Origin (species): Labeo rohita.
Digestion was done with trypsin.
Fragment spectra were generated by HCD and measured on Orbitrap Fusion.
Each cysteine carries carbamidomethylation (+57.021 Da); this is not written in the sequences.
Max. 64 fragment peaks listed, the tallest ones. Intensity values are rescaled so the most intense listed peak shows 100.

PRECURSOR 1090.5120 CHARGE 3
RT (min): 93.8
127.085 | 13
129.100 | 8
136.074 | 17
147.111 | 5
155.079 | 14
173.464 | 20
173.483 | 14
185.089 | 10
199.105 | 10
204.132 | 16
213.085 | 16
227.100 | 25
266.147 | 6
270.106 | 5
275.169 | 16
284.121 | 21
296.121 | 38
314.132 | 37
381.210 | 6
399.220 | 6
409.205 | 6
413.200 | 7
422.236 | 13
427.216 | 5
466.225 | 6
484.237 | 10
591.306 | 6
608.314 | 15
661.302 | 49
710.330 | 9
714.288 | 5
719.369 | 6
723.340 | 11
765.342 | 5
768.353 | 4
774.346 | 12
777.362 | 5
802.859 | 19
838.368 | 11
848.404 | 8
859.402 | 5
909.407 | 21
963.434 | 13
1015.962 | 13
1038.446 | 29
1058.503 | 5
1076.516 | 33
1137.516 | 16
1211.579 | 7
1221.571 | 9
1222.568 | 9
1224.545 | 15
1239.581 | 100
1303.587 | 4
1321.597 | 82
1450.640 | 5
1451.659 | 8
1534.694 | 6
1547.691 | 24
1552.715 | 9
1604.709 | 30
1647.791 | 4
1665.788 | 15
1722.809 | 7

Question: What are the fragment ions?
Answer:
y1 147.111
y2 204.132
y3 275.169
y4 422.236
y5 608.314
y6 723.340
y7 838.368
y8 909.407
y9 1038.446
y10 1137.516
y11 1224.545
y12 1321.597
y12++ 661.302
y13 1450.640
y14 1547.691
y14++ 774.346
y15 1604.709
y15++ 802.859
y16++ 859.402
y19++ 1015.962
b5 591.306
b6 719.369
b7 848.404
b8 963.434
b9 1076.516
b10 1239.581
b12 1451.659
b13 1552.715
b14 1665.788
b15 1722.809
y1-H2O 129.100
y12-H2O 1303.587
y14-H2O++ 765.342
b2-NH3 199.105
b3-NH3 314.132
b4-NH3 427.216
b9-H2O 1058.503
b10-H2O 1221.571
b13-H2O 1534.694
b14-H2O 1647.791
a10 1211.579
int(GP-CO) 127.085
int(GP) 155.079
int(PS) 185.089
int(PD) 213.085
int(PE) 227.100
int(GPE) 284.121
int(EPSV) 413.200
int(PDTIG) 484.237
imm(Y) 136.074
b10-H2O isotope 1222.568

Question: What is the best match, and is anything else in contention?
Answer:
  KSDLFQEDLYPDTIGPEPSVEADDWFAGK [0.99]

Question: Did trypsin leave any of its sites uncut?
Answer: 1 skipped, after K1.

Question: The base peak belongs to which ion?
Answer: m/z 1239.581 is b10: the first 10 residues (KSDLFQEDLY), charge 1+.

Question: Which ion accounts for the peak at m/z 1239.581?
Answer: m/z 1239.581, ion b10, the first 10 residues (KSDLFQEDLY), charge 1+.